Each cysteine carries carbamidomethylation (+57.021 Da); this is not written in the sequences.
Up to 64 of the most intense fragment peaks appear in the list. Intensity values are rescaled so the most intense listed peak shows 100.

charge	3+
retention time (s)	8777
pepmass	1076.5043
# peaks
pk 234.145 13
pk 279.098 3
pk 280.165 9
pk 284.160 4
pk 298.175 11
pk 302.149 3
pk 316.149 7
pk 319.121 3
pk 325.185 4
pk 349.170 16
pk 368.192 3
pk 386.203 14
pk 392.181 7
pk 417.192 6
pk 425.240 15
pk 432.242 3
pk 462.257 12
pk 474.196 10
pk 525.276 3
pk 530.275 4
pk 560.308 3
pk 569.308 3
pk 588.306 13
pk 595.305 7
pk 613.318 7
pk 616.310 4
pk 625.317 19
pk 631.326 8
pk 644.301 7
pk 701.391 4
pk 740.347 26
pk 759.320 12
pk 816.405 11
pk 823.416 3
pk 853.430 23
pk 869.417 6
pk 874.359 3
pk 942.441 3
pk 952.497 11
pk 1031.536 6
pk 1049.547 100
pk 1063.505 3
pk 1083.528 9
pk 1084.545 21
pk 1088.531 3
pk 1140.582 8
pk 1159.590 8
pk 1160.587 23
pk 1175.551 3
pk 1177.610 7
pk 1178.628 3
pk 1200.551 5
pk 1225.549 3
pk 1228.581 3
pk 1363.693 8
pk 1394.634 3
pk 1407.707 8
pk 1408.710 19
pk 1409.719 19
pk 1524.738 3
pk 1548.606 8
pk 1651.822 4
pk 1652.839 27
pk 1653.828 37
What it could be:
1) LTTVDTPGFGDAVDNSNCWQPVIDYIDSK	0.90
Chemical formula: C141H211N35O50S | Monoisotopic mass: 3226.4765 Da | Backbone bonds with an ion: 13 of 28 | From protein: SEPT7 (MEDL_45425, A0A8S3TVI5) | Residues: 300-328 | Neutral mass: 3226.491 Da | Residues whose order the peaks leave open: L1-D5, P7-A12, V13-C18, S28-K29
Peak labels: 1049.547 (y9), 740.347 (y6), 853.430 (y7), 1160.587 (y10-NH3), 625.317 (y5), 349.170 (y3), 425.240 (int PVID), 234.145 (y2), 462.257 (y4), 298.175 (b3-H2O), 952.497 (y8), 474.196 (int PGFGD), 631.326 (b6), 1159.590 (y10-H2O), 1363.693 (y11), 613.318 (b6-H2O), 1177.610 (y10), 392.181 (int IDY), 316.149 (int TVD), 1031.536 (y9-H2O), 325.185 (int QPV), 530.275 (b5), 525.276 (y9^2), 1175.551 (b12), 279.098 (int DY), 302.149 (int PGF)

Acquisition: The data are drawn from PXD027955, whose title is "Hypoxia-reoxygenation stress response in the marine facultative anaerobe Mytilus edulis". Organism of origin: Mytilus edulis. Digestive gland mitochondria; Pro-Q Diamond phosphoprotein enrichment; short SDS-PAGE, in-gel reduction, alkylation, trypsin digestion, StageTip cleanup; nano-LC reversed phase ESI-MS/MS on Q Exactive Plus, label-free. Sample details: material: digestive gland mitochondria; extract: phosphoprotein enrichment; treatment: normoxic control. Digestion protease: trypsin.